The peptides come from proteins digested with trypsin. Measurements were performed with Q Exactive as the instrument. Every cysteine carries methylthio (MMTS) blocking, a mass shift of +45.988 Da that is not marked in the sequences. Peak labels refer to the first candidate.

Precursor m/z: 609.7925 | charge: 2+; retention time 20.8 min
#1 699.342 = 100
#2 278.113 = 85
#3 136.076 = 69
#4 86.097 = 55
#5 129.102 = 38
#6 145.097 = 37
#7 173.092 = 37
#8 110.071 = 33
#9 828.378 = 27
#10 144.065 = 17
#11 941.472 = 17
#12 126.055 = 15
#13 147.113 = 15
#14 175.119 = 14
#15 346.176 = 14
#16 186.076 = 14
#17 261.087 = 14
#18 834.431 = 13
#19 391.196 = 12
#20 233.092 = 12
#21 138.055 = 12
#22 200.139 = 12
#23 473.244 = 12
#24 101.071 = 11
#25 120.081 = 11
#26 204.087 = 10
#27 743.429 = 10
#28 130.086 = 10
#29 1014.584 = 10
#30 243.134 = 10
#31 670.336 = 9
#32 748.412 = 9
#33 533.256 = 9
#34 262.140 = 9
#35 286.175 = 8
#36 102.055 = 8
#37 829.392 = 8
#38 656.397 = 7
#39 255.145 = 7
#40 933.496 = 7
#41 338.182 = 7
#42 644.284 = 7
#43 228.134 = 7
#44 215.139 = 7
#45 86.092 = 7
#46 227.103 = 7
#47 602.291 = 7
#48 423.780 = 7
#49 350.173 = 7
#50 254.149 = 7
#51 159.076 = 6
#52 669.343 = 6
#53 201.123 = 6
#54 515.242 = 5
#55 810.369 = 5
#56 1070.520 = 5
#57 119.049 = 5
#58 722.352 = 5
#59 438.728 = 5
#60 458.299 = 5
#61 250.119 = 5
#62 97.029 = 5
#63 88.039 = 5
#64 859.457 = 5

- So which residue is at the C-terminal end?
  It is arginine (R).

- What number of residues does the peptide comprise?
  It has 10 residues.

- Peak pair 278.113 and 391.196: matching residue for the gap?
  The gap is 113.083, which matches leucine or isoleucine (L/I), residue mass 113.084.

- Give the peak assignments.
  699.34 y6 | 278.11 b2 | 136.08 imm Y | 86.10 imm L/I | 828.38 y7 | 941.47 y8 | 175.12 y1 | 261.09 b2-NH3 | 391.20 b3 | 200.14 internal NI-CO | 473.24 y4 | 243.13 internal IE | 102.06 imm E | 255.15 y2-NH3 | 228.13 internal NI | 215.14 internal IE-CO | 227.10 internal EP | 602.29 y5 | 350.17 y6²⁺ | 810.37 y7-H2O | 250.12 a2

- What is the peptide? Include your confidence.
  YNIEPESNPR
Reliability: high

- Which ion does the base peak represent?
  Peak m/z 699.342 -> y6: the last 6 residues (PESNPR), charge 1+.

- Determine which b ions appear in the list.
  b2 and b3.